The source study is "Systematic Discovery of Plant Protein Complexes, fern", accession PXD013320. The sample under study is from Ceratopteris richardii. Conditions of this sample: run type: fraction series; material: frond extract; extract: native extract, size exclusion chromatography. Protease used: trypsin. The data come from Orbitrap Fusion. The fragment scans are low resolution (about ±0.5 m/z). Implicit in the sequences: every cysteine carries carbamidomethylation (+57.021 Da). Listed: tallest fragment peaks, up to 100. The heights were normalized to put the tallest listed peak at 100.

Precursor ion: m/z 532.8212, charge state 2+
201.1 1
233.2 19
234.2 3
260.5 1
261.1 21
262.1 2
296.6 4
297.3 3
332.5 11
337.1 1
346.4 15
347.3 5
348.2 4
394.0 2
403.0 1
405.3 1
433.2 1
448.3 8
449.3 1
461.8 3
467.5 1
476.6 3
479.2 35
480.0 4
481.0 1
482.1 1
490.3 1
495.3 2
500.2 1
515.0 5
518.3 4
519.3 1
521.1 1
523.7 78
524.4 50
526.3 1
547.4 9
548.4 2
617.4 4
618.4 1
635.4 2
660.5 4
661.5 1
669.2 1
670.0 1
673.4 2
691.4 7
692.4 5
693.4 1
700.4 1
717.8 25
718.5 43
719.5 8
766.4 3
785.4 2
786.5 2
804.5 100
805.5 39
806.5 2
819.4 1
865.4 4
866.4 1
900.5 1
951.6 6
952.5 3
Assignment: IFSGLVTTVK (99%)
Precursor error: +0.1 ppm
Cleavages seen: 7 of 9
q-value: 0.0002
Protein's organism: Ceratopteris richardii
Fragment ions: a2 at 233.2; b2 at 261.1; y3 at 347.3; b3 at 348.2; y4 at 448.3; y4 13C at 449.3; b5 at 518.3; b5 13C at 519.3; parent-H2O++ at 523.7; y5 at 547.4; y5 13C at 548.4; b6 at 617.4; b6 13C at 618.4; y6 at 660.5; y6 13C at 661.5; b7 at 718.5; b7 13C at 719.5; y8-H2O at 786.5; y8 at 804.5; y8 13C at 805.5; y9 at 951.6; y9 13C at 952.5